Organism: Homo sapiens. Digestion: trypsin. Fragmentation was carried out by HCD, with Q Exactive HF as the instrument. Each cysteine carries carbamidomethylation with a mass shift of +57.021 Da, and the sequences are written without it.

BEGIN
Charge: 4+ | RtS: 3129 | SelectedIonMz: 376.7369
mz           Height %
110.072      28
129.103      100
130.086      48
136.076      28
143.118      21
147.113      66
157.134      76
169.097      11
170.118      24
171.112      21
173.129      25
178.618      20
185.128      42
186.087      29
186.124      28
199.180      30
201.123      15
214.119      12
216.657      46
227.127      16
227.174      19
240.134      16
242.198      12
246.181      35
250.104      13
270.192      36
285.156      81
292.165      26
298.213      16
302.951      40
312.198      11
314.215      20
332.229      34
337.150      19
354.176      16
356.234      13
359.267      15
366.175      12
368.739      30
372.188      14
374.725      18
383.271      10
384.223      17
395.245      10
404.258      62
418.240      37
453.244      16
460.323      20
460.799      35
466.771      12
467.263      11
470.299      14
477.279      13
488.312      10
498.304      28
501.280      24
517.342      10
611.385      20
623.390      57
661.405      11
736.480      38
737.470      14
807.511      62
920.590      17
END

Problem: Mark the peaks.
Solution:
147.11	y1
332.23	y3
460.32	y4
623.39	y5
312.20	y5^2
736.48	y6
368.74	y6^2
807.51	y7
404.26	y7^2
920.59	y8
460.80	y8^2
517.34	y9^2
171.11	b2
285.16	b3
384.22	b4
129.10	y1-18
130.09	y1-17
453.24	b5-18
143.12	a2
298.21	int(LLA)
372.19	int(ANVS)
477.28	int(YKGK)
136.08	immonium Y

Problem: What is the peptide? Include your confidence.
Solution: VANVSLLALYKGKK [99%]
Probably co-isolated: RLIDLHSPSEIVK (4+), giving y2 246.18, b2 270.19, y3 359.27, y4 488.31, b4 498.30, b5 611.39